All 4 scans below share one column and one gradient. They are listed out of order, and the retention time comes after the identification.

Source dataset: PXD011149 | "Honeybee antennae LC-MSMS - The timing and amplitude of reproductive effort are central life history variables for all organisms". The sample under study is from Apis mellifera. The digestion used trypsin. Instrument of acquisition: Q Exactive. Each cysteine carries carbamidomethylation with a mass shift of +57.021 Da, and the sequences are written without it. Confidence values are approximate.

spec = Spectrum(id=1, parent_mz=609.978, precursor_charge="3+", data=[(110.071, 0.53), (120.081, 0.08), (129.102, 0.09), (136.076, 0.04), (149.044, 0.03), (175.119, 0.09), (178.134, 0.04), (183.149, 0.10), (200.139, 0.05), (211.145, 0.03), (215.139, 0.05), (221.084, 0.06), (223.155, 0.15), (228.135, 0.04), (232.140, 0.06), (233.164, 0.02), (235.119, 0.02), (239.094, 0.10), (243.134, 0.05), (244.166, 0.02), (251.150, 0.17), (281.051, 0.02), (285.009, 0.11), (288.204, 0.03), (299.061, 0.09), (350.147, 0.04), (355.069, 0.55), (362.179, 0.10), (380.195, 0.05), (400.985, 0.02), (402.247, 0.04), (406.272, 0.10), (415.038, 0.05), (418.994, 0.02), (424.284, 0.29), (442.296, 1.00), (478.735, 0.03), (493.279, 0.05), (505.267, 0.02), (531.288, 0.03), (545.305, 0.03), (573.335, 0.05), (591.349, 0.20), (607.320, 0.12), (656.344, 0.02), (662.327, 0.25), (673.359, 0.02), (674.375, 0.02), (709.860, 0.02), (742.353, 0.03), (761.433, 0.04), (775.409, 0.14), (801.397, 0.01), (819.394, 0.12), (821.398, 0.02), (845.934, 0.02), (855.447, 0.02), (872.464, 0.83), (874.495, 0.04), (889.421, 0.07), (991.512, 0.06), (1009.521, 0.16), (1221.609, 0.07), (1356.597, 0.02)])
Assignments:
y(1) +R	175.119
y(2) +L	288.204
y(3) +N	402.247
y(4) +E	531.288
y(5) +M	662.327
y(6) +I	775.409
y(7) +P	872.464
y(8) +H	1009.521
y(8)^2	505.267
y(10) +PD	1221.609
y(14)^2	845.934
b(2) +HL	251.150
b(3) +E	380.195
b(4) +I	493.279
b(5) +N	607.320
b(7) +PD	819.394
b(8)^2 +H	478.735
y(7)-NH3	855.447
y(8)-H2O	991.512
b(3)-H2O	362.179
b(7)-H2O	801.397
a(2)	223.155
int(PI-CO)	183.149
int(IN-CO)	200.139
int(PI)	211.145
int(LE-CO)	215.139
int(IN)	228.135
int(HP)	235.119
int(LE)	243.134
int(PDH)	350.147
immonium H	110.071
Match: HLEINPDHPIMENLR (confidence 99%)
Retention time: 55.4 min

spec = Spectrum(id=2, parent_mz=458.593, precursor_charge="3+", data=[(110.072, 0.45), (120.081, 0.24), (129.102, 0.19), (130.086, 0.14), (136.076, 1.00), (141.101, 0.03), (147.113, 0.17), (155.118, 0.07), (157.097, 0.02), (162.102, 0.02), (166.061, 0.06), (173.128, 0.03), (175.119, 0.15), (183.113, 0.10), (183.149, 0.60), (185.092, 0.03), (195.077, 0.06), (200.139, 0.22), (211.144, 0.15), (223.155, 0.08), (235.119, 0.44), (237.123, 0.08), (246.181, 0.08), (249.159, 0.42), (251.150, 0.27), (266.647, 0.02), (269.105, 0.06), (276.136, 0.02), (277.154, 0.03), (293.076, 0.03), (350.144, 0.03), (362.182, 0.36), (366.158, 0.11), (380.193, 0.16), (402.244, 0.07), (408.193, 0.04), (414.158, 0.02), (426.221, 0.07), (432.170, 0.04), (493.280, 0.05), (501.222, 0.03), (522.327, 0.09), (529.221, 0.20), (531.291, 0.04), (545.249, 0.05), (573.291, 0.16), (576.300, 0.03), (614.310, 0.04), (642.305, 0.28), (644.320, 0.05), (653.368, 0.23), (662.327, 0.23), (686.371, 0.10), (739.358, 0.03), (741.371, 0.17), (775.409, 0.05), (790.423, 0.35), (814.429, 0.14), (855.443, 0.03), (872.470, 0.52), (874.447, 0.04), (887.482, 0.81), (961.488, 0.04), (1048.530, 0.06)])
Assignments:
y(1) +K	147.113
y(2) +V	246.181
y(4) +YI	522.327
y(5) +M	653.368
y(6) +H	790.423
y(7) +P	887.482
b(2) +IY	277.154
y(1)-H2O	129.102
y(1)-NH3	130.086
a(2)	249.159
int(PHM)	366.158
int(MYI)	408.193
int(HMY)	432.170
int(PHMY)	529.221
int(HMYI)	545.249
int(PHMYI)	642.305
int(PLPHMY)	739.358
int(PHMYIV)	741.371
immonium H	110.072
immonium Y	136.076
Match: IYPLPHMYIVK (confidence 99%)
Apparently also in the isolation window: HLEINPDHPIMENLR/4 at m/z 457.73, with y(1) 175.119, b(2) 251.150, b(3) 380.193, y(3) 402.244, y(4) 531.291, y(5) 662.327, y(6) 775.409
Retention time: 56.1 min

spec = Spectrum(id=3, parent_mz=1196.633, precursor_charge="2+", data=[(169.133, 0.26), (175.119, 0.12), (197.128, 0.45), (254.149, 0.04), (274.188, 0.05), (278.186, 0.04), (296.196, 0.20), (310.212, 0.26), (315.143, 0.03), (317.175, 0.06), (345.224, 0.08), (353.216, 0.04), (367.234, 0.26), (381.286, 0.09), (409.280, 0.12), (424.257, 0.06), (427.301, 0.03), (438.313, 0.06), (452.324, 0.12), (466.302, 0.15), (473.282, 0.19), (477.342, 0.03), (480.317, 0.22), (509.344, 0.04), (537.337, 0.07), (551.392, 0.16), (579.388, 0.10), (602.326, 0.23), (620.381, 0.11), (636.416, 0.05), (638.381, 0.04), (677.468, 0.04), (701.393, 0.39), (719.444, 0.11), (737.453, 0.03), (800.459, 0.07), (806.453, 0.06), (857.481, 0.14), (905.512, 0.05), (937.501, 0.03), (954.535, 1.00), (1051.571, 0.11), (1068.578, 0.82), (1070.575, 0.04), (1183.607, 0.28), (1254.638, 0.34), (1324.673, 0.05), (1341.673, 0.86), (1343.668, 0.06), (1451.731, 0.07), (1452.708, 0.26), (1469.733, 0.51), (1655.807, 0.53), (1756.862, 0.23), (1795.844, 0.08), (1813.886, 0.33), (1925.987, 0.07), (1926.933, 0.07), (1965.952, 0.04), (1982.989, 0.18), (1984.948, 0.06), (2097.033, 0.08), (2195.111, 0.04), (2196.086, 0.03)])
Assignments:
y(1) +R	175.119
y(2) +V	274.188
y(3) +A	345.224
y(4) +Q	473.282
y(5) +E	602.326
y(6) +V	701.393
y(7) +V	800.459
y(8) +G	857.481
y(9) +P	954.535
y(10) +N	1068.578
y(11) +D	1183.607
y(12) +A	1254.638
y(13) +S	1341.673
y(14) +Q	1469.733
y(15) +W	1655.807
y(16) +T	1756.862
y(17) +G	1813.886
b(2) +VP	197.128
b(3) +V	296.196
b(4) +L	409.280
b(5) +G	466.302
b(6) +L	579.388
b(8) +GT	737.453
b(13)	1324.673
y(9)-NH3	937.501
y(14)-H2O	1451.731
y(14)-NH3	1452.708
b(3)-H2O	278.186
b(8)-H2O	719.444
a(2)	169.133
a(4)	381.286
a(6)	551.392
int(PGV)	254.149
int(PVL)	310.212
int(WQ)	315.143
int(PGVV)	353.216
int(PVLG)	367.234
int(PVLGL)	480.317
int(PVLGLG)	537.337
Match: VPVLGLGTWQSADNPGVVEQAVR (confidence 99%)
Retention time: 80.5 min

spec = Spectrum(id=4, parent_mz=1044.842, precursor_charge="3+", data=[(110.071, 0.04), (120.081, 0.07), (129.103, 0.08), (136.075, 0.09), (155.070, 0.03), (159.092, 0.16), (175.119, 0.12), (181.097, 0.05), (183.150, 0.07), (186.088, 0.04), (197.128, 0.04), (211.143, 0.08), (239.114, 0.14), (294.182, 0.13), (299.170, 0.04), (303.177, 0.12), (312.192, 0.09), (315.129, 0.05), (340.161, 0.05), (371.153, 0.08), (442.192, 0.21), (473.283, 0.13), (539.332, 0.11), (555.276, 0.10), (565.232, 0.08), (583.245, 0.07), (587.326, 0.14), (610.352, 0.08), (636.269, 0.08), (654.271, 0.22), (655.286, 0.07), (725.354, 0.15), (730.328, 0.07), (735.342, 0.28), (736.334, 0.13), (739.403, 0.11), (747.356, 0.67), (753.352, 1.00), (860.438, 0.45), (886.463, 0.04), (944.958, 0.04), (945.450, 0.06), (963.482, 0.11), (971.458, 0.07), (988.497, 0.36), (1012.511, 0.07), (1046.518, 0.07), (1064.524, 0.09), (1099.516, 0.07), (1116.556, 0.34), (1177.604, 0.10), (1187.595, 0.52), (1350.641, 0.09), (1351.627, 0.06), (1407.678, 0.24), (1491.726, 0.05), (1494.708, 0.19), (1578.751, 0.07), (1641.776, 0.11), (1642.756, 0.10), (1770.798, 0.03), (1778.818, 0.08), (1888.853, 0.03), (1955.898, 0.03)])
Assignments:
y(1) +R	175.119
y(2) +Q	303.177
y(4) +GI	473.283
y(5) +N	587.326
y(6) +C	747.356
y(7) +I	860.438
y(8) +Q	988.497
y(9) +Q	1116.556
y(10) +A	1187.595
y(11) +Y	1350.641
y(12) +G	1407.678
y(13) +S	1494.708
y(14) +F	1641.776
y(17) +GQE	1955.898
b(2) +TH	239.114
b(3) +T	340.161
b(5) +QD	583.245
b(7) +AV	753.352
b(9) +PL	963.482
b(10) +T	1064.524
b(14)	1491.726
y(6)-NH3	730.328
b(5)-H2O	565.232
b(6)-H2O	636.269
b(7)-H2O	735.342
b(10)-H2O	1046.518
a(7)	725.354
int(PL-CO)	183.150
int(GQ)	186.088
int(VP)	197.128
int(PL)	211.143
int(PLT-H2O)	294.182
int(LGQ)	299.170
int(PLT)	312.192
int(QDA)	315.129
int(PLTLGQ)	610.352
immonium H	110.071
immonium F	120.081
immonium Y	136.075
Match: THTQDAVPLTLGQEFSGYAQQICNGIQR (confidence 99%)
Retention time: 103.2 min